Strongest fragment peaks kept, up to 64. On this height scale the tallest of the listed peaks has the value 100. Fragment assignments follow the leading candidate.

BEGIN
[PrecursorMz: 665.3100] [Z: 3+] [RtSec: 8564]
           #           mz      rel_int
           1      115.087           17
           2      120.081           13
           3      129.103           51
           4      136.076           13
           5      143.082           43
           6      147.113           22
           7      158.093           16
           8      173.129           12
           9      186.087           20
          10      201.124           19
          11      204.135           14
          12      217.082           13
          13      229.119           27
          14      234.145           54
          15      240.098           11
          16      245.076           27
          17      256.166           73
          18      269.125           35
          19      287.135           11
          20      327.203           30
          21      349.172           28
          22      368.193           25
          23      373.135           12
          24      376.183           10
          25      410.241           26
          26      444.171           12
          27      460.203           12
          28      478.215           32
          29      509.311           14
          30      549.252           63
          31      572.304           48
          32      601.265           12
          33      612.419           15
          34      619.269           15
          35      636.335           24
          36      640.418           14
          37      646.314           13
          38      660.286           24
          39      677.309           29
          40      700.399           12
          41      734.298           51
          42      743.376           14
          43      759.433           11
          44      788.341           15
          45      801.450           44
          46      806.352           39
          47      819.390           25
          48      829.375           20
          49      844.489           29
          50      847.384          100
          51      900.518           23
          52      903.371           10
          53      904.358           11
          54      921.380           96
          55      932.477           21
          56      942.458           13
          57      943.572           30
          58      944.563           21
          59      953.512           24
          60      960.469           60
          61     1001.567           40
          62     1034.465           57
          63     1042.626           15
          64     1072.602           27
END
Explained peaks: 129.10 y1-H2O, 136.08 immonium Y, 147.11 y1, 201.12 internal-DL-CO, 217.08 internal-DT, 229.12 internal-DL, 234.15 y2, 245.08 internal-DE, 349.17 y3, 373.14 internal-DEQ, 444.17 internal-DEQA, 460.20 y4-H2O, 478.22 y4, 549.25 y5, 601.27 b5-H2O, 619.27 b5, 660.29 y6-NH3, 677.31 y6, 734.30 b6, 788.34 y7-H2O, 806.35 y7, 819.39 a7, 829.38 b7-H2O, 847.38 b7, 903.37 y8-H2O, 904.36 y8-NH3, 921.38 y8, 932.48 a8, 942.46 b8-H2O, 960.47 b8, 1034.47 y9
Possible identities:
* [Gln->pyro-Glu]-QDTKYDLILDEQAEDSK 0.90
Modified residues: cyclisation to pyroglutamate on the N-terminus
Elemental formula: C85H132N20O35
Precursor error: -4.1 ppm
Explained intensity: 56%
Backbone bonds with an ion: 12 of 16
Precursor neutral mass: 1992.908 Da

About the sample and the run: Species: Homo sapiens. Sample conditions: strain: HEK293T; material: cells; method: Q Exactive, data-dependent MS/MS. Digestion enzyme: trypsin. Ions fragmented via HCD.